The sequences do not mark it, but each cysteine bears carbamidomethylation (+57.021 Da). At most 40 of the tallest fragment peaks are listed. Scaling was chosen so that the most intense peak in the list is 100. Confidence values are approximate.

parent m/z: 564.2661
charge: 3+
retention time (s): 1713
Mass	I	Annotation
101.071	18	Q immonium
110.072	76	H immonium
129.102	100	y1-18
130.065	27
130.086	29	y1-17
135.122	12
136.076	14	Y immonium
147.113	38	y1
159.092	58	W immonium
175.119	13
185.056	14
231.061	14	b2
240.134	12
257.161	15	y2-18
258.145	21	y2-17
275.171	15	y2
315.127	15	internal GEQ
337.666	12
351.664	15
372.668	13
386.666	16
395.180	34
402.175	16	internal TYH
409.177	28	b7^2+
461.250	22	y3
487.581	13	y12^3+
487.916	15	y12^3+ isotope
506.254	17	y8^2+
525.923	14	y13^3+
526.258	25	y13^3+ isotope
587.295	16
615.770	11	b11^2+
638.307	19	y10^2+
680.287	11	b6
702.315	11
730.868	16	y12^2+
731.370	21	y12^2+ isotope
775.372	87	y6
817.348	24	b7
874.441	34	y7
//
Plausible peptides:
#1 DDGKTYHVGEQWQK, confident
Modifications: none
Monoisotopic mass: 1689.7747 Da
Explained intensity: 80%
Bond coverage: 9 of 13
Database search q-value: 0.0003
Precursor neutral mass: 1689.776 Da
Termini: one end was not made by the enzyme
Stretches of unproven order: G3-K4, T5-Y6, G9-Q11

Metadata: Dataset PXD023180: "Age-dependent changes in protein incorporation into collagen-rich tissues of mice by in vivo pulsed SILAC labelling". Sample: Mus musculus. Recorded for this sample: treatment: pulsed SILAC heavy lysine diet. Proteins were digested with trypsin. Fragmentation by HCD.